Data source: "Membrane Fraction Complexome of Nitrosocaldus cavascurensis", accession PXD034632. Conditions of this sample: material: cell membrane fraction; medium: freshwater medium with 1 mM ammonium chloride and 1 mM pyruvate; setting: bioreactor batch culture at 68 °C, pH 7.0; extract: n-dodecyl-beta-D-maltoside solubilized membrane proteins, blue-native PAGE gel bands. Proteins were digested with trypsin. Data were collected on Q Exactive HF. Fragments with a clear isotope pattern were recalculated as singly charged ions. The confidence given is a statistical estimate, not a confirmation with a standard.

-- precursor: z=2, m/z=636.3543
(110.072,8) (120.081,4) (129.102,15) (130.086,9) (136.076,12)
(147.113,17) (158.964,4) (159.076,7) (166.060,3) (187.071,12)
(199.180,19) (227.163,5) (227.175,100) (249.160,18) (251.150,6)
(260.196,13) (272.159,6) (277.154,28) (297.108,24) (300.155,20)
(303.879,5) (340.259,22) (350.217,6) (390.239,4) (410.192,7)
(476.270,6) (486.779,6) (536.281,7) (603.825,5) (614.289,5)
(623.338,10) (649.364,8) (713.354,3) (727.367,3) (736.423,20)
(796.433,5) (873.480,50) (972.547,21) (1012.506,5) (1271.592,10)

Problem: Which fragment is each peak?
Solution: 110.072 (Imm-H), 120.081 (Imm-F), 129.102 (y1-H2O), 130.086 (y1-NH3), 147.113 (y1), 159.076 (a2), 187.071 (b2), 251.150 (HL internal), 260.196 (y2), 272.159 (a3), 300.155 (b3), 350.217 (IVH internal), 476.270 (y4), 486.779 (y8^2), 536.281 (b5), 623.338 (y5), 649.364 (b6), 736.423 (y6), 796.433 (b7), 873.480 (y7), 972.547 (y8), 1012.506 (b9)

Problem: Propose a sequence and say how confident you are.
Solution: DAIVHLFSELK - 99%